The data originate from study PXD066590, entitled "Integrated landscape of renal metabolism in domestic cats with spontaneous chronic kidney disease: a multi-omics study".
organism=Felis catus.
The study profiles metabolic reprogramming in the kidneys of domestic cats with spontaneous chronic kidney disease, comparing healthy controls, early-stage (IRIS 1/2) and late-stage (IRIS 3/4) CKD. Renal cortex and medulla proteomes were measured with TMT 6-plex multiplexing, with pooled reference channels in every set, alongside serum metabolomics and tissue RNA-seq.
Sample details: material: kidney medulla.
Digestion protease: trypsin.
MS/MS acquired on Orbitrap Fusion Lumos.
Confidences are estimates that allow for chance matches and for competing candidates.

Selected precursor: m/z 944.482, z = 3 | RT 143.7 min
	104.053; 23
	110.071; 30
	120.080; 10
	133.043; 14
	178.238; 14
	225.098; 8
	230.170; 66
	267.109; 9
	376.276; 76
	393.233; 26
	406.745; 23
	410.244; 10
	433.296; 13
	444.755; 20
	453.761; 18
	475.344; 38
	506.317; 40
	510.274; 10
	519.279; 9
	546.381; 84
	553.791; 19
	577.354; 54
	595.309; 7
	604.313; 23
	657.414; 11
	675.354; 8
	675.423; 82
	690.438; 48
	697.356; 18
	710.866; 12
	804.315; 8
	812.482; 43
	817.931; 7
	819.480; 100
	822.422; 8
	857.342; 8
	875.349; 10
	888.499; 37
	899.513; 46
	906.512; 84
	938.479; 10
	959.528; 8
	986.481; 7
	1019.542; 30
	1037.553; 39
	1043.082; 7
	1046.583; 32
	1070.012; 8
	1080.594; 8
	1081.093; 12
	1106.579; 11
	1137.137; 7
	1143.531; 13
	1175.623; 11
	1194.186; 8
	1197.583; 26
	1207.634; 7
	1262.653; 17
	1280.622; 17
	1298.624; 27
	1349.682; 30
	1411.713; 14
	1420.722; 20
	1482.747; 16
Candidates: {"[+229.1629]-YLALESMC[+57.0215]TLASSEFSHEAVK[+229.1629]": "near certain"}
Modified residues: a TMT 6/10/11-plex tag on the N-terminus, carbamidomethylation on C8 and a TMT 6/10/11-plex tag on K21
Formula: C119[13C]8H201N27[15N]2O39S2
Calculated mass: 2830.4287 Da
Explained intensity: 83%
Cleavages seen: 20 of 20
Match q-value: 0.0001
Observed mass: 2830.424 Da
Peak labels: 104.053: immonium M; 110.071: immonium H; 120.080: immonium F; 133.043: immonium C(cam); 225.098: int. SH; 230.170: tag ion; 267.109: int. HE; 376.276: y1; 393.233: b1; 406.745: y5++; 475.344: y2; 506.317: b2; 546.381: y3; 577.354: b3; 657.414: y4-H2O; 675.354: y10++; 675.423: y4; 690.438: b4; 710.866: y11++; 812.482: y5; 817.931: y13++; 819.480: b5; 888.499: b6-H2O; 899.513: y6; 906.512: b6; 938.479: precursor-H2O+++; 1019.542: b7-H2O; 1037.553: b7; 1046.583: y7; 1070.012: b17-H2O++; 1143.531: b18++; 1175.623: y8; 1197.583: b8; 1262.653: y9; 1280.622: b9-H2O; 1298.624: b9; 1349.682: y10; 1411.713: b10; 1420.722: y11; 1482.747: b11